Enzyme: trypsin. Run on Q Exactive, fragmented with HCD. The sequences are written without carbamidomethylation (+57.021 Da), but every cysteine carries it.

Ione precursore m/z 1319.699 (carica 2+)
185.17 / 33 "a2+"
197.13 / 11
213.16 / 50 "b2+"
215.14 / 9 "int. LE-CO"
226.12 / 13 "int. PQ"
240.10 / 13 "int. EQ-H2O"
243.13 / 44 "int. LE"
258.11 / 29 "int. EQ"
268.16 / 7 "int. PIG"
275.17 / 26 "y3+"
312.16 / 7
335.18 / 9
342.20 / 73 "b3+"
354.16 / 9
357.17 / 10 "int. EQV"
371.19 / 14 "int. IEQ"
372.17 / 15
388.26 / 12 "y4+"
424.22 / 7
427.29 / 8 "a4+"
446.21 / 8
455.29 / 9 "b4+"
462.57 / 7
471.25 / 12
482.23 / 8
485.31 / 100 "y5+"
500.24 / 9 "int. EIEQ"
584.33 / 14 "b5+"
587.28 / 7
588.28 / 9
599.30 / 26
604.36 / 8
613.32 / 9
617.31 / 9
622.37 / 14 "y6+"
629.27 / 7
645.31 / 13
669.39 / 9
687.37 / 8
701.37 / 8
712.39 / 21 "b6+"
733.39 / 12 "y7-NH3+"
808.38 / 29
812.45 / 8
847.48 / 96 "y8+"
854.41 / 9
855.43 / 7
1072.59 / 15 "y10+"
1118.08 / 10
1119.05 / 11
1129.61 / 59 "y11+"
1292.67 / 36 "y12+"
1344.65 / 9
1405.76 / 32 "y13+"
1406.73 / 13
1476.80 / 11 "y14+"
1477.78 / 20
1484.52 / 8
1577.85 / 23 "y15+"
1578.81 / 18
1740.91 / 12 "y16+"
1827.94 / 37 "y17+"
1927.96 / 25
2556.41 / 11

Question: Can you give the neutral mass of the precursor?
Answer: 2637.383 Da, obtained as 2 × (m/z − 1.00728).

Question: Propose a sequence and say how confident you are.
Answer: VLEIEQVSYTALYGPQPQHPIGAK, probability 0.99

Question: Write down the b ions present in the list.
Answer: b2, b3, b4, b5 and b6.